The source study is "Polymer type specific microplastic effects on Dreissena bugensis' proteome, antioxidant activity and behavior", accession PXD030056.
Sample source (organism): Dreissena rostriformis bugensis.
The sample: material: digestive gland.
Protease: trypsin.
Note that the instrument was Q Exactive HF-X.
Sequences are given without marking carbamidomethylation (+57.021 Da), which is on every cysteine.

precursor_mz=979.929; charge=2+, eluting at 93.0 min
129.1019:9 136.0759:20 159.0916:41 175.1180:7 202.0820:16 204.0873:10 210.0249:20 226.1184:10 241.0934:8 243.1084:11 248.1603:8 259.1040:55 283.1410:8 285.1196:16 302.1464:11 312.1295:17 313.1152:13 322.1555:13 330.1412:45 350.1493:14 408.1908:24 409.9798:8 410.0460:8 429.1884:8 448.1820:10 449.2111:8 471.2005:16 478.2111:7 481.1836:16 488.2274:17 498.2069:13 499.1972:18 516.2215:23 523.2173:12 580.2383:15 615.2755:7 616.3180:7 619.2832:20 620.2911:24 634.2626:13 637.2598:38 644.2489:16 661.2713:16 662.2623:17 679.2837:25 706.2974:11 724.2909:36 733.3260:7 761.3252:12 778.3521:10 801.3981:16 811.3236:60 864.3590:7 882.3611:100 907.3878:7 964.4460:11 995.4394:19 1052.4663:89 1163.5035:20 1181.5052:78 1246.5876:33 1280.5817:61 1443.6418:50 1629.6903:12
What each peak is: 248.1603 y2 +TK, 408.1908 y3 +C, 523.2173 y4 +D, 580.2383 y5 +G, 637.2598 y6 +G, 724.2909 y7 +S, 811.3236 y8 +S, 882.3611 y9 +A, 995.4394 y10 +I, 1052.4663 y11 +G, 1181.5052 y12 +E, 1280.5817 y13 +V, 1443.6418 y14 +Y, 202.0820 b2 +SN, 259.1040 b3 +G, 330.1412 b4 +A, 516.2215 b5 +W, 679.2837 b6 +Y, 778.3521 b7 +V, 907.3878 b8 +E, 129.1019 y1-H2O, 864.3590 y9-H2O, 1163.5035 y12-H2O, 241.0934 b3-H2O, 312.1295 b4-H2O, 313.1152 b4-NH3, 498.2069 b5-H2O, 499.1972 b5-NH3, 661.2713 b6-H2O, 662.2623 b6-NH3, 761.3252 b7-NH3, 302.1464 a4, 488.2274 a5, 243.1084 NGA internal, 322.1555 WY-CO internal, 350.1493 WY internal, 429.1884 NGAW internal, 478.2111 GAWY internal, 136.0759 imm(Y), 159.0916 imm(W)
Leading candidate: SNGAWYVEGIASSGGDCTK 99%
Modifications: only the fixed ones | Chemical formula: C82H123N23O31S | Monoisotopic mass: 1957.8476 Da | Matched intensity: 77% | Bonds covered: 16 of 18 | Source protein: Peptidase S1 domain-containing protein (DPMN_034797, A0A9D4RK19) | Protein positions: 231-249